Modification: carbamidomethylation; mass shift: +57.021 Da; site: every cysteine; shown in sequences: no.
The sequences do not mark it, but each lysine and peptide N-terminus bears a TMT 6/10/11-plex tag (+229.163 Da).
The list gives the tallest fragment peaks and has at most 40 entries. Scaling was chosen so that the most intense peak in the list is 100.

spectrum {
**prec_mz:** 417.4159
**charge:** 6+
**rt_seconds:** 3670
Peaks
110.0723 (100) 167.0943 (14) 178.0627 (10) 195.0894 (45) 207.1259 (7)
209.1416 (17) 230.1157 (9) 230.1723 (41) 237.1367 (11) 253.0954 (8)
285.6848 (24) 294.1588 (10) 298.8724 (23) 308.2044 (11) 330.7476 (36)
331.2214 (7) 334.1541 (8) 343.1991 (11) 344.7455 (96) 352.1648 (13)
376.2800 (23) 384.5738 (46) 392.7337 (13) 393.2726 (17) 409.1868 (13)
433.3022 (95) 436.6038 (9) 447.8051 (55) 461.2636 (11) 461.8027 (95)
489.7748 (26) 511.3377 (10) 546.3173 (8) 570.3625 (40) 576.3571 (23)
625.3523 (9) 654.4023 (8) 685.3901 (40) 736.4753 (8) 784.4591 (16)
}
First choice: not identified
Measured neutral mass: 2498.452 Da

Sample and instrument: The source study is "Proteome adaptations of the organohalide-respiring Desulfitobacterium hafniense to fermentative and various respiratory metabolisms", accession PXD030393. This sample is of Desulfitobacterium hafniense DCB-2 origin. Proteolytic enzyme: trypsin. Acquired on Orbitrap Fusion Lumos with HCD.